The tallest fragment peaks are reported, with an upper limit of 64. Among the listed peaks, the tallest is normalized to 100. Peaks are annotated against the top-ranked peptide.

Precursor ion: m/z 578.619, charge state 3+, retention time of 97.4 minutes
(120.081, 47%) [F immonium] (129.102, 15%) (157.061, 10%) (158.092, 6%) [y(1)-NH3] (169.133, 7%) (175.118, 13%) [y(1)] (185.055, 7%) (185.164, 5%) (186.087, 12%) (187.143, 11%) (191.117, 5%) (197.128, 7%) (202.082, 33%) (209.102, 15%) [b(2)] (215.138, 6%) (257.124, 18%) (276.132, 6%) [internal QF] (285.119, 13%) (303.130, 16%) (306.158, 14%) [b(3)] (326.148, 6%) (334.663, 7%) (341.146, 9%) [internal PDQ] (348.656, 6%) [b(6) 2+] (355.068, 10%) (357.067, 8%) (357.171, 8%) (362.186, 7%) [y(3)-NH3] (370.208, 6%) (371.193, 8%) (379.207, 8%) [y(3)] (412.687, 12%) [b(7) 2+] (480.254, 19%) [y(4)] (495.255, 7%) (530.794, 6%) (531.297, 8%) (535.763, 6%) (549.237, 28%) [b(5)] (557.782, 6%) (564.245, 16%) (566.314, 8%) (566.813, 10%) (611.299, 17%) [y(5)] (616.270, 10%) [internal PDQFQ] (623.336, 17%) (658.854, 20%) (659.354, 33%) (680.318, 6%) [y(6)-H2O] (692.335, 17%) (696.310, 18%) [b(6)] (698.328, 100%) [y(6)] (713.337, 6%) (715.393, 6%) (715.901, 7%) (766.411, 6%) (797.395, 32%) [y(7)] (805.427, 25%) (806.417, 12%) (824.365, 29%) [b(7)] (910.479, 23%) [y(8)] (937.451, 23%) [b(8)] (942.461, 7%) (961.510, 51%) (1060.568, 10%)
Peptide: AHPDQFQLVSMTFGR
Conf.: secure
Alternatives: none close
Chemical formula: C77H116N22O22S
Calculated monoisotopic mass: 1732.8355 Da
Intensity explained: 47%
Backbone bonds with an ion: 11 of 14
Protein's organism: Bacillus atrophaeus
Another precursor seems to contribute: SNTLANAVGVLKEEMR (3+), giving b(2) = 202.082; b(3) = 303.130; y(4) = 564.245; y(5) = 692.335; y(8) = 961.510

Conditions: The sample under study is from Bacillus atrophaeus ATCC 9372. Sample details: strain: ATCC 9372; material: spores; extract: SDS-PAGE single band, trypsin digest. The peptides come from proteins digested with trypsin. Tandem mass spectra were obtained on Q Exactive HF.